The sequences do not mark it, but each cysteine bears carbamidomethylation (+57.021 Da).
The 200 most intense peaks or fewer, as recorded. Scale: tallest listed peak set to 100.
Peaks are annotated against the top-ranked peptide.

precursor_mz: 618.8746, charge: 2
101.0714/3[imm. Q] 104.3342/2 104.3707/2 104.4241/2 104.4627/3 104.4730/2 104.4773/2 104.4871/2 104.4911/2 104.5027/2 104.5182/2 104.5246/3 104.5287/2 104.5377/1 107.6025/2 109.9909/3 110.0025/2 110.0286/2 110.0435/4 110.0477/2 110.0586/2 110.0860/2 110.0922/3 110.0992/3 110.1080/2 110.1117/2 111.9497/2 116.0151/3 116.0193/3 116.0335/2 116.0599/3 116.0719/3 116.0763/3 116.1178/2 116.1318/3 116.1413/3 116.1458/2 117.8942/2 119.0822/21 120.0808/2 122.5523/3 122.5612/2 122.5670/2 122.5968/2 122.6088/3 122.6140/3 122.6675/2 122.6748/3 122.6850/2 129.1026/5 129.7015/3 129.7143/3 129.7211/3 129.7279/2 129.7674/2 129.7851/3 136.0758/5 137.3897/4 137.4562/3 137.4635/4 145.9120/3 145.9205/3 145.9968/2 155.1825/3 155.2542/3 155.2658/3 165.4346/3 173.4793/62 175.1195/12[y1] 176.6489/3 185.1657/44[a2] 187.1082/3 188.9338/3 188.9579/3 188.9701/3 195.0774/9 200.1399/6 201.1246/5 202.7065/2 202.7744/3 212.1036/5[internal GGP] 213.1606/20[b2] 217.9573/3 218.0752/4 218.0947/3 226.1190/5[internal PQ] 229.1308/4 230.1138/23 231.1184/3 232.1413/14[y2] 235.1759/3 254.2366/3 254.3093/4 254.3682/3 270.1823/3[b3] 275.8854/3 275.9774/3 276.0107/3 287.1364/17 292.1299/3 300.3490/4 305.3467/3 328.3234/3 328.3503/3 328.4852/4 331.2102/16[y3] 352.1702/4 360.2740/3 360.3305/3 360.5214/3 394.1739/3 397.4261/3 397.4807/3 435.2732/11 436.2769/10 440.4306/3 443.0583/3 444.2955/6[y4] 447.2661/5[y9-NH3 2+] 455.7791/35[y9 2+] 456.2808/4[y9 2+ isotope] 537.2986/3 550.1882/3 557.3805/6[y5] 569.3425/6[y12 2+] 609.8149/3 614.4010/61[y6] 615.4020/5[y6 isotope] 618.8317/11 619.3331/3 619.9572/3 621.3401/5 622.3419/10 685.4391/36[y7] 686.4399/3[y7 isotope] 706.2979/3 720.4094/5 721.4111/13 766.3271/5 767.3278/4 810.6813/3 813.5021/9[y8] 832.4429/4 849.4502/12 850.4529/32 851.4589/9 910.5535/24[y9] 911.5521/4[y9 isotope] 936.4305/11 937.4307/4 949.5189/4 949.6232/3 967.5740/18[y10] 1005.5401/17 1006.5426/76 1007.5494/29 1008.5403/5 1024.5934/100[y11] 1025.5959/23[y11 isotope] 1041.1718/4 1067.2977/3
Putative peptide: VLGGPQAGLIVGR
ID confidence: 0.99
Modified residues: none; Error: -0.3 ppm; Backbone bonds with an ion: 12 of 12; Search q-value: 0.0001; Taxon: Nitratidesulfovibrio vulgaris; Precursor neutral mass: 1235.735 Da; Stretches of unproven order: none
Another precursor seems to contribute: TQGVEVADIFR, 2+, precursor 617.82. Ions: 230.1138 [b2], 287.1364 [b3], 435.2732 [y3], 621.3401 [y5], 720.4094 [y6], 849.4502 [y7], 1005.5401 [y9]

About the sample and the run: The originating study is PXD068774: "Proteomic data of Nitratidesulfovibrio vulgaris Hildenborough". Sample from Nitratidesulfovibrio vulgaris str. Hildenborough. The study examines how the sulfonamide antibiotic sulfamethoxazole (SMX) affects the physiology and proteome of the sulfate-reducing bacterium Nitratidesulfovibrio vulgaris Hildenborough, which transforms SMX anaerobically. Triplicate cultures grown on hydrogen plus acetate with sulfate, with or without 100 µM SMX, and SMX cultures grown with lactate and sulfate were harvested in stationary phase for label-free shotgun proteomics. Experimental condition: strain: Hildenborough DSM 644; material: whole cell pellet; treatment: no sulfamethoxazole; dose: 0 µM; medium: hydrogen, acetate, sulfate; time: day 31, late stationary phase; extract: tryptic digest of crude extract. The peptides come from proteins digested with trypsin. Which instrument and fragmentation? Orbitrap Fusion and HCD.